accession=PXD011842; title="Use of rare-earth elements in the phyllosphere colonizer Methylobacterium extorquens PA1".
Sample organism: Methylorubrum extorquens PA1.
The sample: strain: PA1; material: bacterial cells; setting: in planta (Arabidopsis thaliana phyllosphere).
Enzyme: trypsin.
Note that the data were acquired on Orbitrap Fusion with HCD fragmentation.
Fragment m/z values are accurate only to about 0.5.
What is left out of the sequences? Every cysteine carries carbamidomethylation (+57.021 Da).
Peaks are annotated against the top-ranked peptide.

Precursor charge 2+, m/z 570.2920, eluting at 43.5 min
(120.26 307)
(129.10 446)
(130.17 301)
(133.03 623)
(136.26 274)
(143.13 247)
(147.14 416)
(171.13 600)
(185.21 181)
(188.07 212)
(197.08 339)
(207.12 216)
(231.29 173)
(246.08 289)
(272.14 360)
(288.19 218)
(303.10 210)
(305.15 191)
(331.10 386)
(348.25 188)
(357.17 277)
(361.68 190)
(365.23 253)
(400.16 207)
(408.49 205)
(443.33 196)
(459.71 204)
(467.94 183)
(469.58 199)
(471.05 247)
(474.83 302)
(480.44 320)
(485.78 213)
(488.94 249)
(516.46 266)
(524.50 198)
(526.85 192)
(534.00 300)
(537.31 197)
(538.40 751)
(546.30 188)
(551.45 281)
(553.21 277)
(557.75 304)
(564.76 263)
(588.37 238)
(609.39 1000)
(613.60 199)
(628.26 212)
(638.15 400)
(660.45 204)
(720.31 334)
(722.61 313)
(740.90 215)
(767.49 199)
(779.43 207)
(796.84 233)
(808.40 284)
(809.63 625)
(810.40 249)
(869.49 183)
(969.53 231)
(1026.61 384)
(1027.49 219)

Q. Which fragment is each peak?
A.
* 129.10 = y1-H2O
* 136.26 = immonium Y
* 143.13 = a2
* 147.14 = y1
* 171.13 = b2
* 246.08 = y2
* 303.10 = a3
* 331.10 = b3
* 357.17 = y3-H2O
* 400.16 = b4-H2O
* 538.40 = y4
* 609.39 = y5
* 722.61 = y6
* 809.63 = y7
* 969.53 = y8
* 1026.61 = y9
* 1027.49 = y9 M+1

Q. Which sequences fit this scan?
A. LGCSLAYEVK (confidence 99%)

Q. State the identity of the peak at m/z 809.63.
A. The ion y7 gives the peak at m/z 809.63; it corresponds to the last 7 residues (SLAYEVK), charge 1+.